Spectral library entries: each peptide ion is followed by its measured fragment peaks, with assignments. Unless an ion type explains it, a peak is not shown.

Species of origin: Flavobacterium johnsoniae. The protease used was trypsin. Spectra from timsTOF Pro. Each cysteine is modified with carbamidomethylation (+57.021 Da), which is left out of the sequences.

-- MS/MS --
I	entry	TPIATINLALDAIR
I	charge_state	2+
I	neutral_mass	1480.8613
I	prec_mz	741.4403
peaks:
312.192 4 "b3"
383.227 14 "b4"
466.262 6 "b5-H2O"
484.271 15 "b5"
577.338 8 "y11-NH3(2+)"
579.347 3 "b6-H2O"
587.352 8 "y5"
658.389 27 "y6"
690.912 5 "y13(2+)"
807.466 3 "b8-NH3"
885.513 16 "y8"
1170.682 8 "y11"
1283.776 14 "y12"
1284.774 15 "y12 13C"
1481.869 100 "precursor"
Est. probability: 99%